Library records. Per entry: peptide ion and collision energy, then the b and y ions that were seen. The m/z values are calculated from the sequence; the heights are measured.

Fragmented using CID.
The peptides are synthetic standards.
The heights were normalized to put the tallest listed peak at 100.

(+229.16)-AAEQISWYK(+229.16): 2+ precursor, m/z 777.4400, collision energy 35
301.207,17 b1|372.244,13 b2|376.276,36 y1|501.287,42 b3|
539.339,48 y2|629.346,73 b4|725.418,41 y3|742.430,72 b5|
812.450,100 y4|829.462,37 b6|925.534,31 y5|1015.541,16 b7|
1053.593,35 y6|1178.604,19 b8|1182.636,17 y7|1253.673,28 y8

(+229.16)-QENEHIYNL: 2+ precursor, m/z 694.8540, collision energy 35
246.145,2 y2|409.208,8 y3|434.212,100 b5^2+|487.271,3 b2|
490.754,89 b6^2+|522.292,3 y4|572.285,81 b7^2+|601.314,4 b3|
629.307,57 b8^2+|659.351,5 y5|730.357,24 b4|867.416,32 b5|
902.437,1 y7|980.500,42 b6|1143.563,3 b7

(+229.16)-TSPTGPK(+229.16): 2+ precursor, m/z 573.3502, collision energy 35
331.218,35 b1|364.729,2 y5^2+|376.276,10 y1|408.245,3 y6^2+|
418.250,64 b2|473.328,26 y2|515.303,2 b3|530.350,31 y3|
616.350,14 b4|631.398,15 y4|673.372,16 b5|728.450,100 y5|
770.425,2 b6|815.482,54 y6

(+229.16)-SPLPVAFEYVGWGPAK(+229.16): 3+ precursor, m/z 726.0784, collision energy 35
272.686,3 y3^2+|301.197,2 y4^2+|317.202,2 b1|376.276,20 y1|
394.237,6 y5^2+|414.255,2 b2|422.748,4 y6^2+|447.313,5 y2|
472.282,4 y7^2+|527.339,8 b3|544.366,100 y3|553.813,5 y8^2+|
601.387,86 y4|618.335,13 y9^2+|624.392,4 b4|691.869,4 y10^2+|
776.922,1 y12^2+|787.466,21 y5|794.497,7 b6|825.448,3 y13^2+|
844.488,27 y6|881.990,3 y14^2+|930.516,2 y15^2+|941.566,5 b7|
943.556,4 y7|1070.608,4 b8|1106.620,2 y8|1233.672,3 b9|
1235.662,2 y9|1332.740,3 b10|1389.762,12 b11

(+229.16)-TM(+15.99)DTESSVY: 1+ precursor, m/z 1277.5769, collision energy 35
478.253,2 b2|593.280,24 b3|694.328,6 b4|823.370,24 b5|
910.403,18 b6|997.435,31 b7|1096.503,100 b8

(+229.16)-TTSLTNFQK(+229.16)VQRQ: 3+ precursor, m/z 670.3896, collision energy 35
303.178,15 y2|331.218,12 b1|431.236,8 y3|432.266,12 b2|
444.285,4 y5^2+|508.314,12 y6^2+|519.298,23 b3|530.305,19 y4|
581.848,35 y7^2+|632.382,23 b4|638.870,58 y8^2+|689.394,23 y9^2+|
733.429,23 b5|740.432,100 b9^2+|745.936,8 y10^2+|789.452,62 y11^2+|
839.976,46 y12^2+|847.472,42 b6|853.996,62 b11^2+|887.562,15 y5|
932.046,19 b12^2+|994.541,12 b7|1015.621,12 y6|1122.599,8 b8|
1162.689,4 y7|1377.780,8 y9

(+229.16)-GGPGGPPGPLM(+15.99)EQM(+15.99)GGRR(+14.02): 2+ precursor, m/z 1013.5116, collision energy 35
344.213,9 b2|345.236,1 y2|441.266,7 b3|459.279,8 y4|
498.287,14 b4|555.309,53 b5|562.271,1 y9^2+|606.314,4 y5|
610.797,4 y10^2+|639.308,2 y11^2+|652.362,17 b6|734.373,64 y6|
736.361,14 y13^2+|749.414,1 b7|764.872,21 y14^2+|806.436,26 b8|
841.909,41 y16^2+|863.415,15 y7|870.419,17 y17^2+|903.489,100 b9|
919.448,57 b17^2+|1016.573,6 b10|1123.535,2 y9|1163.608,13 b11|
1220.587,8 y10|1277.609,4 y11|1292.651,97 b12|1374.662,2 y12|
1420.709,10 b13|1471.714,8 y13|1528.736,4 y14|1624.766,3 b15|
1681.788,2 b16|1739.832,3 y17|1837.889,19 b17

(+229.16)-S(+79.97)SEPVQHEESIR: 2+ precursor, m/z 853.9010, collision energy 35
288.203,3 y2|375.235,17 y3|385.693,9 y6^2+|397.169,10 b1|
449.723,1 y7^2+|484.201,2 b2|499.257,3 y8^2+|504.278,25 y4|
537.745,5 b7^2+|547.783,4 y9^2+|602.266,2 b8^2+|612.304,4 y10^2+|
613.243,40 b3|633.320,16 y5|655.820,4 y11^2+|710.296,17 b4|
766.845,18 b11^2+|770.379,23 y6|809.364,71 b5|898.438,18 y7|
937.423,13 b6|997.506,1 y8|1074.482,7 b7|1094.559,100 y9|
1203.524,6 b8|1223.601,11 y10|1310.634,17 y11|1332.567,9 b9|
1532.683,7 b11

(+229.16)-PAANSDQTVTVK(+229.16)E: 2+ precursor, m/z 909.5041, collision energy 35
469.297,9 b3|505.318,62 y2|574.822,4 y8^2+|583.340,13 b4|
604.387,20 y3|670.372,13 b5|675.359,4 y10^2+|705.434,69 y4|
710.878,2 y11^2+|746.396,7 y12^2+|785.399,100 b6|804.503,33 y5|
835.978,11 b12^2+|913.458,2 b7|1014.505,16 b8|1033.609,38 y7|
1113.574,18 b9|1148.636,7 y8|1214.621,9 b10|1235.668,9 y9|
1313.690,4 b11|1349.711,7 y10

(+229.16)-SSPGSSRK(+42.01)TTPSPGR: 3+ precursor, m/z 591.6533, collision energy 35
175.119,5 y1|257.143,3 y5^2+|307.666,2 y6^2+|317.202,8 b1|
329.193,12 y3|404.234,16 b2|416.225,4 y4|443.243,1 y8^2+|
444.740,26 b7^2+|501.287,3 b3|513.278,49 y5|521.294,16 y9^2+|
529.793,5 b8^2+|558.308,15 b4|564.810,5 y10^2+|580.317,23 b9^2+|
608.326,11 y11^2+|614.326,17 y6|630.841,31 b10^2+|636.836,2 y12^2+|
645.341,10 b5|679.367,6 b11^2+|685.363,35 y13^2+|715.373,39 y7|
722.883,100 b12^2+|728.879,26 y14^2+|732.373,10 b6|771.410,3 b13^2+|
799.920,80 b14^2+|885.479,16 y8|888.474,15 b7|1041.580,3 y9